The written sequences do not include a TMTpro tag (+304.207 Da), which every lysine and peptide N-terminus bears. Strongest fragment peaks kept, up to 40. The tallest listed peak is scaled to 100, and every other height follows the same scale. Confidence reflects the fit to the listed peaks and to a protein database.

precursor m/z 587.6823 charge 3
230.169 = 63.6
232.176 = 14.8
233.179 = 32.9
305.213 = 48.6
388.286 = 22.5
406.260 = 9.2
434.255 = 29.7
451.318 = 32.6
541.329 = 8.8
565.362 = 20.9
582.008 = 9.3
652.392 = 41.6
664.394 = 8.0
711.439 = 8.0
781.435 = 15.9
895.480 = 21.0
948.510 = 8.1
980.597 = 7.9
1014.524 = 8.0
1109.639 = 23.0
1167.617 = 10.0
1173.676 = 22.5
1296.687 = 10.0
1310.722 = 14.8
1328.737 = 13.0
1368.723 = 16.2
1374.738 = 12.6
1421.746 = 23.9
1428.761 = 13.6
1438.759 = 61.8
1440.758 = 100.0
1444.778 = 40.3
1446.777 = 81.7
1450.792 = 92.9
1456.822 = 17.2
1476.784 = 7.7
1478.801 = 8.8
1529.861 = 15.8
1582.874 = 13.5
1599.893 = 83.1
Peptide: EKNESNK, probability 0.99
Mods: only the fixed ones; Formula: C57[13C]21H132N14[15N]6O24; Theoretical neutral mass: 1760.0250 Da; Share of listed intensity explained: 26%; Measured neutral mass: 1760.025 Da; Residues whose order the peaks leave open: none
Labelled peaks: 451.318 is y1, 565.362 is y2, 652.392 is y3, 781.435 is y4, 895.480 is y5, 664.394 is y6^2+, 434.255 is b1, 980.597 is b3, 1109.639 is b4, 1310.722 is b6, 406.260 is a1, 582.008 is p-17^3+, 305.213 is tag ion

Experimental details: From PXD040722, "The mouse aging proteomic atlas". In terms of species, the sample is from Mus musculus. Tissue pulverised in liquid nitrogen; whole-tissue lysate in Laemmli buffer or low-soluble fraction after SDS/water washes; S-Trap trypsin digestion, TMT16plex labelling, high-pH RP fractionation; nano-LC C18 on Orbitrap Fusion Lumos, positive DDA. Sample details: strain: C57BL/6J; genotype: wild type; mixed in run: ages 6, 15, 24 and 30 months. Proteolysis was carried out with trypsin. Mass spectrometer: Orbitrap Fusion Lumos.